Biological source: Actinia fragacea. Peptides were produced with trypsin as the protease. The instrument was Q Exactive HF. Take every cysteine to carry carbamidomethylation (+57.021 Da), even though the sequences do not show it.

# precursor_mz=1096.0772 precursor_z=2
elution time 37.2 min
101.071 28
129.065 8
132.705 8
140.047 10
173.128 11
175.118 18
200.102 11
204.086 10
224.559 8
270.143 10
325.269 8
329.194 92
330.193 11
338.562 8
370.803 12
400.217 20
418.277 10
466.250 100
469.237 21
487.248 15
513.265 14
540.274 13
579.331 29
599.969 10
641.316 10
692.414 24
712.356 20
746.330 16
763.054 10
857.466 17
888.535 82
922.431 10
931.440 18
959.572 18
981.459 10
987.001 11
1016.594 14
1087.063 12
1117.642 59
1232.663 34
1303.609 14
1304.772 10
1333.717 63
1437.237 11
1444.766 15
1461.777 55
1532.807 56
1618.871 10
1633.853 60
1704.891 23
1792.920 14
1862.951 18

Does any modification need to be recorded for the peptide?
No, none to report.

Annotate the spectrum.
* 101.071 = imm(Q)
* 129.065 = internal-GA
* 173.128 = a2
* 175.118 = y1
* 200.102 = internal-QA
* 329.194 = y3
* 400.217 = b4
* 466.250 = y4
* 469.237 = b5-H2O
* 487.248 = b5
* 540.274 = b6-H2O
* 579.331 = y5
* 641.316 = b7-H2O
* 692.414 = y6
* 712.356 = b8-H2O
* 888.535 = y8
* 959.572 = y9
* 987.001 = y20-H2O++
* 1016.594 = y10
* 1087.063 = prec-H2O++
* 1117.642 = y11
* 1232.663 = y12
* 1303.609 = b14
* 1333.717 = y13
* 1461.777 = y14
* 1532.807 = y15
* 1633.853 = y16
* 1704.891 = y17
* 1862.951 = b19

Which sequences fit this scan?
SLQASATAQTDTGAPVIIHPGR, high, 99%

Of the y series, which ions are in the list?
y1, y3, y4, y5, y6, y8, y9, y10, y11, y12, y13, y14, y15, y16 and y17.